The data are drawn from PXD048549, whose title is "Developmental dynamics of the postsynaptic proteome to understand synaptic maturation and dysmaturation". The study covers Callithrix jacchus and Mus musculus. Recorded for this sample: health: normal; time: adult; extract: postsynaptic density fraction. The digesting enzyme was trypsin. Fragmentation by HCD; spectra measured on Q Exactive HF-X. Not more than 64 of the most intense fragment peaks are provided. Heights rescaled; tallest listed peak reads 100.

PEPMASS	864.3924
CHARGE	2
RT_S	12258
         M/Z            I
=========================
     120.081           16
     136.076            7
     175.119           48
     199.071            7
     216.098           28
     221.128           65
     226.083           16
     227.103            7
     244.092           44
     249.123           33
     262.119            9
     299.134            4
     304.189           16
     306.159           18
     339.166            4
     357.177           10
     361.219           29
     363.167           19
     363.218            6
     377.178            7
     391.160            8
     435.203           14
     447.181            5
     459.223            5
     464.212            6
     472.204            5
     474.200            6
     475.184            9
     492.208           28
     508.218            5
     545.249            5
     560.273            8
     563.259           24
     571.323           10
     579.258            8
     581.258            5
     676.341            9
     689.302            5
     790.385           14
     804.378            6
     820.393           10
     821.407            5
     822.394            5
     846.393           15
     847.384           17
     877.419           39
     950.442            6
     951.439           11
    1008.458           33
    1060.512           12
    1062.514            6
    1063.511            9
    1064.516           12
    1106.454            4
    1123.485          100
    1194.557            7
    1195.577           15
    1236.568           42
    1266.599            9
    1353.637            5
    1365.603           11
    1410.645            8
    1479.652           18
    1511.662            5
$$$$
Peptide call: TFNEIDMSNIQEMR
Confidence in the match: high
Could also be: n/a
Mass error: +2.8 ppm
Matched intensity: 70%
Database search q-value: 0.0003
Neutral mass: 1726.770 Da
Peptide ends: one end was not made by the enzyme
Residues whose order the peaks leave open: T1-F2
Peaks accounted for:
  120.081 imm(F)
  175.119 y1
  216.098 internal-NE-CO
  221.128 a2
  226.083 internal-NE-H2O
  244.092 internal-NE
  249.123 b2
  262.119 internal-FN
  306.159 y2
  339.166 internal-NEI-H2O
  357.177 internal-NEI
  363.167 b3
  391.160 internal-FNE
  435.203 y3
  464.212 a4
  472.204 internal-NEID
  474.200 b4-H2O
  475.184 b4-NH3
  492.208 b4
  545.249 y4-H2O
  563.259 y4
  676.341 y5
  790.385 y6
  877.419 y7
  1008.458 y8
  1106.454 y9-NH3
  1123.485 y9
  1236.568 y10
  1365.603 y11
  1479.652 y12